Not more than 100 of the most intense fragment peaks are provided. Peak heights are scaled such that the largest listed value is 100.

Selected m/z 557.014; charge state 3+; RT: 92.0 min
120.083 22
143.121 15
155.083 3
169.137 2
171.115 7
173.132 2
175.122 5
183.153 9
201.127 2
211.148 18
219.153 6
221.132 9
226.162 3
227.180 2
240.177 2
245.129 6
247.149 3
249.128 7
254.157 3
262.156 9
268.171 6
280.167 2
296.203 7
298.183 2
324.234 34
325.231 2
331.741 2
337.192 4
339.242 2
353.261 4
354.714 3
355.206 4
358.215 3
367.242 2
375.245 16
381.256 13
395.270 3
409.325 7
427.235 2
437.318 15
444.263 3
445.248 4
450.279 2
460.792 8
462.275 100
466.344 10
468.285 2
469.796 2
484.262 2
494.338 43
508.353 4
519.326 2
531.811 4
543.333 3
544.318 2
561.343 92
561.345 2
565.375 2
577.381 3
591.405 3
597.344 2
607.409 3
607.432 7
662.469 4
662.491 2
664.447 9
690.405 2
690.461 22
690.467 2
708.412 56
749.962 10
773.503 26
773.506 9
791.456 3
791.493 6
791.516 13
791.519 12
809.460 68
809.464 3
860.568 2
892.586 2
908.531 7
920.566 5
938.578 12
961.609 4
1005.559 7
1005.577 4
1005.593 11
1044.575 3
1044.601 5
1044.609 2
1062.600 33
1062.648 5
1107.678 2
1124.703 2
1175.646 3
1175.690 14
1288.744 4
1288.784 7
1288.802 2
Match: AVPILIGPVTFVSLSR
Match confidence: 0.99
Lower-ranked matches: nothing close
Calculated mass: 1667.9974 Da; Backbone bonds with an ion: 14 of 15; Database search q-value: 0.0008; Precursor neutral mass: 1668.020 Da
Peak annotations:
462.275	y(4)
561.343	y(5)
809.460	y(7)
708.412	y(6)
494.338	b(5)
324.234	PIL internal
1062.600	y(10)
120.083	immonium F
211.148	PI internal
375.245	y(3)
437.318	PILI internal
143.121	a(2)
1175.690	y(11)
381.256	b(4)
466.344	a(5)
749.962	y(14)^2
183.153	PI-CO internal
262.156	y(2)
221.132	TF-CO internal
664.447	b(7)
171.115	b(2)
908.531	y(8)
249.128	TF internal
219.153	FV-CO internal
268.171	b(3)
245.129	y(2)-NH3
175.122	y(1)
353.261	a(4)
531.811	y(10)^2
1288.744	y(12)
1005.577	y(9)
445.248	y(4)-NH3
961.609	b(10)
1044.575	y(10)-H2O
607.409	b(6)
354.714	y(6)^2
155.083	GP internal
543.333	y(5)-H2O
247.149	FV internal
791.456	y(7)-H2O
444.263	y(4)-H2O
358.215	y(3)-NH3
201.127	VT internal
690.405	y(6)-H2O
860.568	b(9)
240.177	a(3)
544.318	y(5)-NH3
173.132	VT-CO internal

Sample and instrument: The sample analysed here came from Chlamydomonas reinhardtii. Proteins were digested with trypsin. The instrument used was TripleTOF 5600.